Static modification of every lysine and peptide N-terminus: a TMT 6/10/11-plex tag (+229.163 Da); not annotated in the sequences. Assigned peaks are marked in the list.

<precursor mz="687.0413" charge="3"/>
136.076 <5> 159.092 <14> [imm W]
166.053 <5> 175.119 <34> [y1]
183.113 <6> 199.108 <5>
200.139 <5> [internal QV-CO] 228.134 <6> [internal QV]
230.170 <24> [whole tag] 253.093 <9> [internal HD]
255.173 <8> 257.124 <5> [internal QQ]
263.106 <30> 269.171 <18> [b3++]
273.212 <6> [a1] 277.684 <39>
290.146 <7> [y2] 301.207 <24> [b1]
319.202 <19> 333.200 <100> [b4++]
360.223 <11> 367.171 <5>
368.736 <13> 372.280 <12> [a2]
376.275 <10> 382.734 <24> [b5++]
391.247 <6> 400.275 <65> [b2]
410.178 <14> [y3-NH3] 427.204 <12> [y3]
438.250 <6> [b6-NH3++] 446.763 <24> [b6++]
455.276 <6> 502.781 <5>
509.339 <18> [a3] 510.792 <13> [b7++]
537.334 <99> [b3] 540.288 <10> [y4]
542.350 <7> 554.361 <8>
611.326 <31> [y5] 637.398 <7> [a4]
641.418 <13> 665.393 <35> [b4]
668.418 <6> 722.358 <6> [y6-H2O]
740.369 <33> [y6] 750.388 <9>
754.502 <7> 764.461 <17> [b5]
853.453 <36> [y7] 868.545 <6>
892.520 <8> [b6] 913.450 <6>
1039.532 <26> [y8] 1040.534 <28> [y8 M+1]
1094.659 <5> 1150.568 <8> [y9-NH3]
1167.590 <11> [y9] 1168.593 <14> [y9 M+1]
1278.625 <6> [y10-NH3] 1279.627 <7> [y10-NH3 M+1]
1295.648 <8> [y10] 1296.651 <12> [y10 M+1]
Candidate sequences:
* AVHQVQQWLEALHDR - 0.99
PTMs: only the fixed ones
Elemental formula: C89[13C]4H144N27[15N]O25
Error: +2.9 ppm
Cleavages seen: 14 of 14
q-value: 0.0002
Residues the ladder does not order: none

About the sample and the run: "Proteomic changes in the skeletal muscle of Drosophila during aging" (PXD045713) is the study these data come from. The sample was taken from Drosophila melanogaster. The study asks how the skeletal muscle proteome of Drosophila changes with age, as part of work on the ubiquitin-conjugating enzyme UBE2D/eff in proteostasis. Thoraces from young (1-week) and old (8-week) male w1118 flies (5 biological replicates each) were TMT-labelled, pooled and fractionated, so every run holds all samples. Sample conditions: run type: fraction series; strain: w1118; material: thorax (skeletal muscle), male; mixed conditions: age 1 week and 8 weeks; fraction: 8. The protein sample was treated with trypsin for digestion. Fragmentation was carried out by HCD, with Orbitrap Fusion as the instrument.